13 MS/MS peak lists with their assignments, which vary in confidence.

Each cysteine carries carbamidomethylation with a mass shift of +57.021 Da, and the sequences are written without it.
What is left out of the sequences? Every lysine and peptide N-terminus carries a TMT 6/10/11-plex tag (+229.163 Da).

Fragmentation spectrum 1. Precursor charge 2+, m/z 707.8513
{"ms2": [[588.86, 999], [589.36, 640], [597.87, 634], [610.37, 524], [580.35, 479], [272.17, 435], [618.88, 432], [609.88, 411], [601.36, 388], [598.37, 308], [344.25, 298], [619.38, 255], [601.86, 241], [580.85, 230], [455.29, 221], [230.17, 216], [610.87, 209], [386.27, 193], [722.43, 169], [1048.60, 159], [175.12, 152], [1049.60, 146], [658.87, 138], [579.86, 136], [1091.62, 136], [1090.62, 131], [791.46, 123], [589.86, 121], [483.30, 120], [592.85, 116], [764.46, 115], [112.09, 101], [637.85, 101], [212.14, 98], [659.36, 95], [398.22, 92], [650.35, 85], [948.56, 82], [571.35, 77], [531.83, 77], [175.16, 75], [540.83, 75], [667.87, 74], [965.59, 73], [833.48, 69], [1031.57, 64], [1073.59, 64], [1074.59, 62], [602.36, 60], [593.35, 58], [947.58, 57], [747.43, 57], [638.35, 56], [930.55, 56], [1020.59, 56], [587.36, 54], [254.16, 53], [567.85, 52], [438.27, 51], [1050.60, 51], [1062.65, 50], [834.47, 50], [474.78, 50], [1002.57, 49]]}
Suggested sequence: unknown

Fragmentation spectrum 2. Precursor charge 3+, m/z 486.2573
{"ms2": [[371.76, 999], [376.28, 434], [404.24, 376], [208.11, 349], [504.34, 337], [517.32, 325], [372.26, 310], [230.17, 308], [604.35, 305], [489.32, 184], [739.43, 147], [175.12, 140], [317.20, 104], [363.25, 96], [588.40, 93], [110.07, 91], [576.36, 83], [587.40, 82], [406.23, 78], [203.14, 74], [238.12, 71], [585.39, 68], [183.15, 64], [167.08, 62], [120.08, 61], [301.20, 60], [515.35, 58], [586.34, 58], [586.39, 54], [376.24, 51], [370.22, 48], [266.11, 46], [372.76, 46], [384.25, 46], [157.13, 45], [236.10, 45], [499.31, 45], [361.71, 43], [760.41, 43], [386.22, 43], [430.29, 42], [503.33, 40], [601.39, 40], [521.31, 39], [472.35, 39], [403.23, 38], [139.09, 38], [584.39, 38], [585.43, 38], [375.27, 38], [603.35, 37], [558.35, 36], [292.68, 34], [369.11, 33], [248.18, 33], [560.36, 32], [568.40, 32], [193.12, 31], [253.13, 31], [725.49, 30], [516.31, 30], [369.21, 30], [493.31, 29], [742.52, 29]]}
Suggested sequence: no confident match

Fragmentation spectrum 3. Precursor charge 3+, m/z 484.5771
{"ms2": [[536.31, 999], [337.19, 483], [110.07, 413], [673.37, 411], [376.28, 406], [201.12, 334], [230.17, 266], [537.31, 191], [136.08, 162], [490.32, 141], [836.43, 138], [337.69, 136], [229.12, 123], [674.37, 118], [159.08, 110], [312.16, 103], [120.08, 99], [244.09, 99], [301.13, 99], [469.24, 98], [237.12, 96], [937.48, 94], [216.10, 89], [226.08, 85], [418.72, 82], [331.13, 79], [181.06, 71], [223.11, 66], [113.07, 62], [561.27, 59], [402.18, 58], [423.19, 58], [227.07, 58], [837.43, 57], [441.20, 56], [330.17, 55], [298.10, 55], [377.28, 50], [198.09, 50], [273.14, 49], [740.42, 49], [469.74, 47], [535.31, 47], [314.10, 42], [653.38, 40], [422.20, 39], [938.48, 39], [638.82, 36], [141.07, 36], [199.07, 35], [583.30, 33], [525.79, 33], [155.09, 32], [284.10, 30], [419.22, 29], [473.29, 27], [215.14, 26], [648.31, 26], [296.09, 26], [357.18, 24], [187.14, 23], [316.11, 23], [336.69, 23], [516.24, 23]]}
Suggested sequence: unassigned

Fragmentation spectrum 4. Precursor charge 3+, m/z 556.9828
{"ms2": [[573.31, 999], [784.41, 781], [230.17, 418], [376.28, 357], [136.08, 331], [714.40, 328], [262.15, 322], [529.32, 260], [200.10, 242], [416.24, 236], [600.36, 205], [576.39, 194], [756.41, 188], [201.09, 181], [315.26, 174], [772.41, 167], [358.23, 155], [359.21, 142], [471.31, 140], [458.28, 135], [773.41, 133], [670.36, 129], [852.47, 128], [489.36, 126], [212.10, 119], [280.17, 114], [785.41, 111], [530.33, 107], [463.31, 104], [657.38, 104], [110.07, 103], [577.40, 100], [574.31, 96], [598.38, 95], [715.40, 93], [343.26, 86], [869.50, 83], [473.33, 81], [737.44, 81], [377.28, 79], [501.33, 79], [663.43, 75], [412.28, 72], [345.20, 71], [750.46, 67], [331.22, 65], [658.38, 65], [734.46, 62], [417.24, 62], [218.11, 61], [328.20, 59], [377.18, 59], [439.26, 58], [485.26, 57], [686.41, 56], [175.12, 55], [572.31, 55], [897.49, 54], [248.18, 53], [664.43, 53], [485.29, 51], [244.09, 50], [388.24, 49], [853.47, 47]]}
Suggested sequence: LGAQ[+0.9840]LAITT[+79.9663]NK - 0.50; alternatively LGAQ[+0.9840]LAIT[+79.9663]TNK - 0.45
Positional isomers that this scan does not fully resolve.
Peak annotations (top candidate): 315.26 a(1), 343.26 b(1), 358.23 y(1)-H2O, 376.28 y(1), 377.18 y(1) M+1, 471.31 b(3), 473.33 y(2)-NH3, 573.31 y(3)-H3PO4, 574.31 y(3)-H3PO4 M+1, 598.38 b(10)-H3PO4^2, 600.36 b(4), 772.41 y(4), 784.41 b(6), 785.41 b(6) M+1, 897.49 b(7)

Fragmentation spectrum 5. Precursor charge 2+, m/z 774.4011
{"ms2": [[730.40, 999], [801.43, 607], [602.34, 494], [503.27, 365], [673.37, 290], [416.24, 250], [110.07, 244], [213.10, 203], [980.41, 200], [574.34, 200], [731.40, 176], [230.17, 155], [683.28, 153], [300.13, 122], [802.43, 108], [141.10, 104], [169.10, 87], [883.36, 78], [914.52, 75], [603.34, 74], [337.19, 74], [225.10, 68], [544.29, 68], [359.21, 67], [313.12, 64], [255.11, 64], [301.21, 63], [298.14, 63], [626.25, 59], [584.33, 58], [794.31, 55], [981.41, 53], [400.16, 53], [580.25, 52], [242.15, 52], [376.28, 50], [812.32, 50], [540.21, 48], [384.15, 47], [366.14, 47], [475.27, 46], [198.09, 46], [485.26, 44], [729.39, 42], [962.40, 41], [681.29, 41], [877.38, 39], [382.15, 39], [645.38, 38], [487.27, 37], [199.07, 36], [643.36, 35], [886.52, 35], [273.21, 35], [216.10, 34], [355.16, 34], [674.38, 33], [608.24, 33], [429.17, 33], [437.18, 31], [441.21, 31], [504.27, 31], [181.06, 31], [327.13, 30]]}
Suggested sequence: Q[+0.9840]Y[+79.9663]QALEEK - 0.70; alternatively QY[+79.9663]Q[+0.9840]ALEEK - 0.10
Positional isomers that this scan does not fully resolve.
Peak annotations (top candidate): 359.21 b(1), 376.28 y(1), 574.34 a(2), 584.33 b(2)-H2O, 602.34 b(2), 603.34 b(2) M+1, 730.40 b(3), 731.40 b(3) M+1, 801.43 b(4), 802.43 b(4) M+1, 886.52 a(5), 914.52 b(5)

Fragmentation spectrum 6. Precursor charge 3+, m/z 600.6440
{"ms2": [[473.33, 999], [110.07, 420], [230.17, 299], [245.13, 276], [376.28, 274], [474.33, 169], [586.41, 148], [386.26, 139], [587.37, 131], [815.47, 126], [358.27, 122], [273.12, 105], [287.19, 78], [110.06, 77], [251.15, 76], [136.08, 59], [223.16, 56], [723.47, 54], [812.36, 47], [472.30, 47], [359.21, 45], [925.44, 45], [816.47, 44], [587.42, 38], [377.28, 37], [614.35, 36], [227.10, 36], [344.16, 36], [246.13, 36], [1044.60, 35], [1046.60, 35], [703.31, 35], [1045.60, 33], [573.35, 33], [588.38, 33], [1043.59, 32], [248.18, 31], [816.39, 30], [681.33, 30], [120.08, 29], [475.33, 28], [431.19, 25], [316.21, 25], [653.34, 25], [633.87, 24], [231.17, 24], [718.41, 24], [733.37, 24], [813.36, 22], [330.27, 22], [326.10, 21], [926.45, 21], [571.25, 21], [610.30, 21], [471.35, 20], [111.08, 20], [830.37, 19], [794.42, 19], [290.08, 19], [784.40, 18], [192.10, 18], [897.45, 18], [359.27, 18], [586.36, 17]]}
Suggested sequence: EN[+0.9840]LQPLS[+79.9663]M[+15.9949]ANK - 0.75; alternatively ENLQ[+0.9840]PLS[+79.9663]M[+15.9949]ANK - 0.15
Positional isomers that this scan does not fully resolve.
Peak annotations (top candidate): 358.27 y(1)-H2O or b(4)^2, 376.28 y(1), 377.28 y(1) M+1, 472.30 y(2)-H2O, 473.33 y(2)-NH3, 571.25 b(8)-H3PO4^2, 812.36 b(5), 813.36 b(5) M+1, 925.44 b(6), 926.45 b(6) M+1

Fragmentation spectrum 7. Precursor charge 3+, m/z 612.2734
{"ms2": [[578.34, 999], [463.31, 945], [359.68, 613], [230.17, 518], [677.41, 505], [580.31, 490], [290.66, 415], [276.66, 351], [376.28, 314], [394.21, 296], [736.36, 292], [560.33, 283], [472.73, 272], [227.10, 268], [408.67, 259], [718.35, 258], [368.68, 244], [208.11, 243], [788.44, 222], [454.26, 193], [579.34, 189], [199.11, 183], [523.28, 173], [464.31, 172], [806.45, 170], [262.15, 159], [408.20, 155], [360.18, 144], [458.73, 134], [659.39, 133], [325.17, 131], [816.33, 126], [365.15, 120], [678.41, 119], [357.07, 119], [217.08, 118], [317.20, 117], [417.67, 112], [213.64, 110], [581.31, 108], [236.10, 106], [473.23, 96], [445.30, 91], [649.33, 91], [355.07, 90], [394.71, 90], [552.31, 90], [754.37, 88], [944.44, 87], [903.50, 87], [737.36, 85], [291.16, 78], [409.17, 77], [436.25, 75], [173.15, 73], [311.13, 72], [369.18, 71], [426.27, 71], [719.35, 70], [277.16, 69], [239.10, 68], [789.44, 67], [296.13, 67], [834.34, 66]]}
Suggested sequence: SHS[+79.9663]GSS[+79.9663]PEVDSK - 0.55; alternatively SHSGS[+79.9663]S[+79.9663]PEVDSK - 0.20; alternatively SHS[+79.9663]GS[+79.9663]SPEVDSK - 0.10; alternatively S[+79.9663]HSGSS[+79.9663]PEVDSK - 0.10
Positional isomers that this scan does not fully resolve.
Peak annotations (top candidate): 262.15 b(3)-H3PO4^2, 290.66 b(4)-H3PO4^2, 311.13 b(3)^2, 317.20 b(1), 376.28 y(1), 417.67 b(6)-H3PO4^2, 426.27 a(2), 436.25 b(2)-H2O, 445.30 y(2)-H2O, 454.26 b(2), 463.31 y(2), 464.31 y(2) M+1, 523.28 b(3)-H3PO4, 560.33 y(3)-H2O, 578.34 y(3), 659.39 y(4)-H2O, 677.41 y(4), 678.41 y(4) M+1, 788.44 y(5)-H2O, 806.45 y(5), 834.34 b(6)-H3PO4, 903.50 y(6)

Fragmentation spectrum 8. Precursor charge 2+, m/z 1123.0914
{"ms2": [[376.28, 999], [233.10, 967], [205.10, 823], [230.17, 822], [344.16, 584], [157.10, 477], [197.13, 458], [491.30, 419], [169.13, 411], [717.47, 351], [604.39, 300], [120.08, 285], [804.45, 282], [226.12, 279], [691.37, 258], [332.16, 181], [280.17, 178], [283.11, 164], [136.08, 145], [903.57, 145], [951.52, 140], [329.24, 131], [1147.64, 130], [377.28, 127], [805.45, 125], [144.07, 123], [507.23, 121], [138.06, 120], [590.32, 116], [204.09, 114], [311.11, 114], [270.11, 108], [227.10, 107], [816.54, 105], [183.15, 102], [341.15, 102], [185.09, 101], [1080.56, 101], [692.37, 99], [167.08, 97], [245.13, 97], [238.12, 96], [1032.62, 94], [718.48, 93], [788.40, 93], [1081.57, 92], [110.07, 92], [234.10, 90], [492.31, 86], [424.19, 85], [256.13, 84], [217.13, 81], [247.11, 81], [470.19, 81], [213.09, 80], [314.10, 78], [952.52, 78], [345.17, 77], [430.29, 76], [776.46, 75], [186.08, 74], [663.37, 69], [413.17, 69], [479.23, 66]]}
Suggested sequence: YVAQLVEDDLS[+79.9663]LVDK - 0.98
Peak annotations: 136.08 immonium Y, 376.28 y(1), 377.28 y(1) M+1, 491.30 y(2), 492.31 b(2), 590.32 y(3), 663.37 a(4), 691.37 b(4), 692.37 b(4) M+1, 776.46 a(5), 804.45 b(5), 805.45 b(5) M+1, 903.57 b(6), 1032.62 b(7), 1080.56 y(7)-H2O, 1147.64 b(8)

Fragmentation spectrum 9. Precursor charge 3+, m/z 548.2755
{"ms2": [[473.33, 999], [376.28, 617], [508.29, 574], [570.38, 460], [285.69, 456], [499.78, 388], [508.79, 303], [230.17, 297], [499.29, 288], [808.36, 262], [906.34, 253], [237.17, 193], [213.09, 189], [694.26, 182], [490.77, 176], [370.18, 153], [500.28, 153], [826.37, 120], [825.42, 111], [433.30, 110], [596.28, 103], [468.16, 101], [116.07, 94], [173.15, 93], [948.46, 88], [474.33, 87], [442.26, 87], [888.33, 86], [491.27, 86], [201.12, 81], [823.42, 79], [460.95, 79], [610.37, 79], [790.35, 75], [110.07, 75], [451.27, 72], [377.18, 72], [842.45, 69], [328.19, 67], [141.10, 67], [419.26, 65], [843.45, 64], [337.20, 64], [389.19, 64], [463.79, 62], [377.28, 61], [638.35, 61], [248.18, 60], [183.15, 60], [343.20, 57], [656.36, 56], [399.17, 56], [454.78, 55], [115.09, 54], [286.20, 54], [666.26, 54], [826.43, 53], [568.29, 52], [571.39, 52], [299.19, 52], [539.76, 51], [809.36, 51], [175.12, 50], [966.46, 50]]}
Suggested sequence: DQPSDAAVS[+79.9663]SK - 0.35; alternatively DQPSDAAVSS[+79.9663]K - 0.25; alternatively DQPS[+79.9663]DAAVSSK - 0.10
Positional isomers that this scan does not fully resolve.
Peak annotations (top candidate): 173.15 b(1)^2, 237.17 b(2)^2, 285.69 b(3)^2, 376.28 y(1), 377.18 y(1) M+1, 473.33 b(2), 474.33 b(2) M+1, 570.38 b(3), 571.39 b(3) M+1, 825.42 b(6)-H2O

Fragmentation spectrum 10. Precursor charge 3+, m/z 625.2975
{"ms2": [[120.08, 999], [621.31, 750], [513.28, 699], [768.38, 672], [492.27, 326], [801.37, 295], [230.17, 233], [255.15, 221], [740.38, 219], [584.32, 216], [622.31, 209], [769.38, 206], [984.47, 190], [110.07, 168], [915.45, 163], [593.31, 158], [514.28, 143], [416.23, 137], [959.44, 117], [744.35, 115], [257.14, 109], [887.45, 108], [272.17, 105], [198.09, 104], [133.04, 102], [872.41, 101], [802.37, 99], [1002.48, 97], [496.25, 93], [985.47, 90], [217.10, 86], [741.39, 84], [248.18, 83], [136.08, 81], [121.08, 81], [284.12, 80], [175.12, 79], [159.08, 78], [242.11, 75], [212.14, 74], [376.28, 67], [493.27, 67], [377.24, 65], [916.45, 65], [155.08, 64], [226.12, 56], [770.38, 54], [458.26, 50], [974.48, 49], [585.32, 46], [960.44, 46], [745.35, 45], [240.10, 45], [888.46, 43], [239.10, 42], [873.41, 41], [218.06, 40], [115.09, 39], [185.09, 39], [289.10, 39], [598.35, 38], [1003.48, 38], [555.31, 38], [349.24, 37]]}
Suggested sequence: not identified

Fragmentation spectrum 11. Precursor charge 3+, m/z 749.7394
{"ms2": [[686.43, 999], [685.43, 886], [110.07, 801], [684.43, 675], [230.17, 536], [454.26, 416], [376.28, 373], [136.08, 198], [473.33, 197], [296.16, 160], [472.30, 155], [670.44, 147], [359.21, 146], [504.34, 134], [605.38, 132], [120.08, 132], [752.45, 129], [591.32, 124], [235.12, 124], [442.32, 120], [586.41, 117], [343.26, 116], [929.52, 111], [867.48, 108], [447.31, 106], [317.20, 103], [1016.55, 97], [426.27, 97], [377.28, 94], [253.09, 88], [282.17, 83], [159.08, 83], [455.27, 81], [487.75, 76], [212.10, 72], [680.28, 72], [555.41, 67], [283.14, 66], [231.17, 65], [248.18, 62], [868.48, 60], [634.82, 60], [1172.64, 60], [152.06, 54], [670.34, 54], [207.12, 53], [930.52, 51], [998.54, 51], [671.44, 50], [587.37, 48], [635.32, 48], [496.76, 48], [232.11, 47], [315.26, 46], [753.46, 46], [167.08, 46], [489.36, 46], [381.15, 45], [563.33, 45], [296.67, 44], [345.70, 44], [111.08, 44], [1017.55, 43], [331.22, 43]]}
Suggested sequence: LEDVT[+79.9663]LKQMDCK - 0.90
Peak annotations: 315.26 a(1), 343.26 b(1), 359.21 y(1)-NH3, 376.28 y(1), 377.28 y(1) M+1, 454.26 b(2)-H2O, 455.27 b(2)-H2O M+1, 472.30 b(2), 634.82 y(6)^2, 684.43 b(8)-H3PO4^2, 686.43 b(4), 867.48 b(5), 868.48 b(5) M+1

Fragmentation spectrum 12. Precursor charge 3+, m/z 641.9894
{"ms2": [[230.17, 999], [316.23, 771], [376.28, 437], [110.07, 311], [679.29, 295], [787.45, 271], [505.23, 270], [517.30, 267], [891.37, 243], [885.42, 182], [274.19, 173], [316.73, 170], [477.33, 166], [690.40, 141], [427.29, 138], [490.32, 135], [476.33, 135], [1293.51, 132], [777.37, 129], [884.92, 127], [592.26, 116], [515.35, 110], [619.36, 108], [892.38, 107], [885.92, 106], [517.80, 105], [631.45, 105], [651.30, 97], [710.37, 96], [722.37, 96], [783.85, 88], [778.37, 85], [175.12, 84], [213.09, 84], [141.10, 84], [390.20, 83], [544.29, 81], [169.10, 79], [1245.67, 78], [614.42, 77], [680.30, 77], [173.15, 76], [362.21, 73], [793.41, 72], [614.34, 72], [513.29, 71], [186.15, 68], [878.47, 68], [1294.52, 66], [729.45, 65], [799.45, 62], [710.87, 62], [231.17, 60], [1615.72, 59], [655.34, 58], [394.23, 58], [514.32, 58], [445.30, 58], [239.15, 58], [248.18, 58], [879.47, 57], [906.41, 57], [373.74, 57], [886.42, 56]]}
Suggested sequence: DYIMS[+79.9663]GGLVSSEK - 0.75; alternatively DY[+79.9663]IMSGGLVSSEK - 0.25
Positional isomers that this scan does not fully resolve.
Peak annotations (top candidate): 173.15 b(1)^2, 376.28 y(1), 390.20 y(5)^2, 505.23 y(2), 517.30 b(7)^2, 592.26 y(3), 614.42 b(9)-H2O^2, 679.29 y(4), 680.30 y(4) M+1, 710.37 b(11)^2, 778.37 y(5), 878.47 b(6)-H3PO4, 891.37 y(6), 892.38 y(6) M+1, 1245.67 b(9)

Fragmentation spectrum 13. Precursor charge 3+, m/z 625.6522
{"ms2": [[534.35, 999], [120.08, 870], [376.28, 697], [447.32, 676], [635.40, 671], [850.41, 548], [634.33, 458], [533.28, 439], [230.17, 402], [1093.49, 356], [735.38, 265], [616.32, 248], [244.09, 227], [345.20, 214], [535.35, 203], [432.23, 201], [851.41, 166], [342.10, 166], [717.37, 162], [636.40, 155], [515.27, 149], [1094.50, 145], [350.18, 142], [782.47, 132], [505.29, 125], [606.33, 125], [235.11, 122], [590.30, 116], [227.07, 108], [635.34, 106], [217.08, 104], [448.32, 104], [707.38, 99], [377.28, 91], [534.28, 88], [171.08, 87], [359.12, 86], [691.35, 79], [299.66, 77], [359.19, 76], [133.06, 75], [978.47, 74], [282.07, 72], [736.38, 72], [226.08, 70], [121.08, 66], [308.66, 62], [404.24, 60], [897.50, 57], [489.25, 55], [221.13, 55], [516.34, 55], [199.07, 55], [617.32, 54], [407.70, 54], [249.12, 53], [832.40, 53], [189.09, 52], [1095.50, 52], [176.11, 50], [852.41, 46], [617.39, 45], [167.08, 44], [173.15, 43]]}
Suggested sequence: EEFFY[+79.9663]DVIFK - 0.99
Peak annotations: 120.08 immonium F, 359.12 b(1), 376.28 y(1), 377.28 y(1) M+1, 505.29 y(2)-H2O, 635.40 b(3), 717.37 y(4)-H2O, 735.38 y(4), 736.38 y(4) M+1, 782.47 b(4), 850.41 y(5), 851.41 y(5) M+1, 1093.49 y(6), 1094.50 y(6) M+1

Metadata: The sample was taken from Mus musculus. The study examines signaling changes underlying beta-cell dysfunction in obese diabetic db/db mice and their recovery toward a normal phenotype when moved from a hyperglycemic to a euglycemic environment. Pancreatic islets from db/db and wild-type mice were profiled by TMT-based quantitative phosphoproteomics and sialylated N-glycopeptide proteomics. Fragments were measured at unit resolution, so match them within 0.5 m/z.